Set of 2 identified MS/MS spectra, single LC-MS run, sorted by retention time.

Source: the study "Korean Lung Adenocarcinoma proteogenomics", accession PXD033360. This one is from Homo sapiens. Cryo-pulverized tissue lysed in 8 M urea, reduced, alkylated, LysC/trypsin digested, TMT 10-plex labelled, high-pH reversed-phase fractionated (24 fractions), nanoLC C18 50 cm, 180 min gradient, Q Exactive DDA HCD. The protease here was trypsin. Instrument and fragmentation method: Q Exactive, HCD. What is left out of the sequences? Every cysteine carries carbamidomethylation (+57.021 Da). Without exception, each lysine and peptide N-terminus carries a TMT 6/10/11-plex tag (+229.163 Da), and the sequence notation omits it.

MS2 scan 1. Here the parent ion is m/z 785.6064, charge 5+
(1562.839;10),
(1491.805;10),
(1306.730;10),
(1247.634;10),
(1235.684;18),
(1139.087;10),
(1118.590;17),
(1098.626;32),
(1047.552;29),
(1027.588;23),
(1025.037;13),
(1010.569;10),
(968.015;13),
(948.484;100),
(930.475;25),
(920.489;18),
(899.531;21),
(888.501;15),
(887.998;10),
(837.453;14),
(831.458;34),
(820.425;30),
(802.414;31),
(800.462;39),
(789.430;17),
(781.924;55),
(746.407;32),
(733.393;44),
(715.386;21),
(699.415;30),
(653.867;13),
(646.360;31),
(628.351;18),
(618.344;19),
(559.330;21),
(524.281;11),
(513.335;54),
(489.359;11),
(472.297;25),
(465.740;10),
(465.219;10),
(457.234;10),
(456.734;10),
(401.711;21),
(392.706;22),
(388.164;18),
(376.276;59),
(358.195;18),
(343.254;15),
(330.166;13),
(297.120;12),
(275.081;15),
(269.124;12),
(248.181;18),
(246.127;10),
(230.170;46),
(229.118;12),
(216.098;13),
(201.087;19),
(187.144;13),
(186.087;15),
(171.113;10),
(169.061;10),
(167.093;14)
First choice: IESSSSQVAEGQTLDLNCLVAGQAHAQVTWHK picked at isotope +1
Match probability: 0.85
Lower-ranked matches: IESSSSQVAEGQ[Deamidated]TLDLNCLVAGQAHAQVTWHK (0.10)
Fragment assignments under the best match: 171.113: internal-VA; 186.087: internal-GQ; 201.087: internal-AE; 216.098: internal-SQ; 229.118: internal-LD; 230.170: intact tag; 275.081: internal-NC; 330.166: internal-TLD; 343.254: b1; 376.276: y1; 388.164: internal-LNC; 472.297: b2; 513.335: y2; 559.330: b3; 618.344: y8++; 628.351: b4-H2O; 646.360: b4; 653.867: y9++; 699.415: y3; 715.386: b5-H2O; 733.393: b5; 746.407: y11++; 781.924: y12++; 800.462: y4; 802.414: b6-H2O; 820.425: b6; 831.458: y13++; 887.998: y14++; 888.501: y14++ iso1; 899.531: y5; 920.489: a7; 930.475: b7-H2O; 948.484: b7; 968.015: y15++; 1010.569: y6-NH3; 1025.037: y16++; 1027.588: y6; 1047.552: b8; 1098.626: y7; 1118.590: b9; 1139.087: y18++; 1235.684: y8; 1247.634: b10; 1306.730: y9; 1491.805: y11; 1562.839: y12

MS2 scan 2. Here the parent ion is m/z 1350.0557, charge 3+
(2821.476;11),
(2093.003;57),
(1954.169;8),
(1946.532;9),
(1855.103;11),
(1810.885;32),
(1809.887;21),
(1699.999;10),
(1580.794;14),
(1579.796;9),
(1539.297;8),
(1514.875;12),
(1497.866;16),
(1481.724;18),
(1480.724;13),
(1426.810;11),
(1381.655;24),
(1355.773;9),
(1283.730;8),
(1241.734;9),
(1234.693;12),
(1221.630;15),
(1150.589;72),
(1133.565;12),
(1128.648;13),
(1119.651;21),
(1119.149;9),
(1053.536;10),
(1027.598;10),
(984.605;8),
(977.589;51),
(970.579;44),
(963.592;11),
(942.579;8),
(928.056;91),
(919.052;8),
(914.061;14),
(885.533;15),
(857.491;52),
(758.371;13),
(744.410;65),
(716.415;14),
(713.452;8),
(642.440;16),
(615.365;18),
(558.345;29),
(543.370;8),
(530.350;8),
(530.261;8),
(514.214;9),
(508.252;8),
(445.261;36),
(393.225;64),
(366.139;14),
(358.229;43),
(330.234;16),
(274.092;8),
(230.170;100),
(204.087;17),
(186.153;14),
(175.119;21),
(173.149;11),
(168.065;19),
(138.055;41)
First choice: QSLGELIGTLNAAKVPADTEVVCAPPTAYIDFAR picked at isotope +2
Match probability: 0.99
Fragment assignments: 175.119: y1; 230.170: intact tag; 330.234: a1; 358.229: b1; 393.225: y3; 445.261: b2; 508.252: y4; 514.214: internal-PADTE; 530.261: internal-PPTAY; 530.350: a3; 558.345: b3; 615.365: b4; 716.415: a5; 744.410: b5; 857.491: b6; 919.052: b14-H2O++; 928.056: b14++; 942.579: a7; 970.579: b7; 977.589: b15++; 1027.598: b8; 1053.536: y9; 1119.149: b18++; 1119.651: b18++ iso1; 1128.648: b9; 1133.565: y10-NH3; 1150.589: y10; 1221.630: y11; 1241.734: b10; 1283.730: b21++; 1355.773: b11; 1381.655: y12; 1426.810: b12; 1480.724: y13; 1481.724: y13 iso1; 1579.796: y14; 1580.794: y14 iso1; 1809.887: y16; 1810.885: y16 iso1; 1855.103: b14; 1954.169: b15; 2093.003: y19